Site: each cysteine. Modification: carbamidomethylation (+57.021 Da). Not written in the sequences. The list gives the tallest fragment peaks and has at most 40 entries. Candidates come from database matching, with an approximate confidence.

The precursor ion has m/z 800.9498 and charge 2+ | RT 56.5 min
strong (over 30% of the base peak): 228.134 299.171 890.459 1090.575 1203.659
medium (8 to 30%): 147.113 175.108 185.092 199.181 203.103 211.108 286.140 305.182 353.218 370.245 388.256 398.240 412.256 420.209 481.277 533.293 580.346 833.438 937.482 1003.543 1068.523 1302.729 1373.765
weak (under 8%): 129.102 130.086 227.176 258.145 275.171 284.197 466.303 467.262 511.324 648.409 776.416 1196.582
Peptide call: VQAVLSIGGGSVLDSAK (99%)
PTMs: none
Elemental formula: C69H121N19O24
Error: +1.2 ppm
Share of listed intensity explained: 80%
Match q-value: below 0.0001
Source protein: NADH-dependent butanol dehydrogenase A (SMUL_2638, A0AA86AP85)
Protein positions: 90-106
Species: Sulfurospirillum multivorans
Identified fragments: y1-H2O = 129.102, y1-NH3 = 130.086, y1 = 147.113, b2-NH3 = 211.108, b2 = 228.134, SIG internal = 258.145, AVL internal = 284.197, b3 = 299.171, y3 = 305.182, a4 = 370.245, b4 = 398.240, QAVL internal = 412.256, y4 = 420.209, b5 = 511.324, y5 = 533.293, b6-H2O = 580.346, y8 = 776.416, y9 = 833.438, y10 = 890.459, y11 = 1003.543, y12 = 1090.575, y13 = 1203.659, y14 = 1302.729, y15 = 1373.765

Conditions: Organisms in this study: Sulfurospirillum multivorans and Sulfurospirillum cavolei NBRC 109482. The sample: material: cells; extract: crude extract, short SDS gel cleanup. Digestion: trypsin. MS2 spectra: HCD, acquired on Orbitrap Fusion.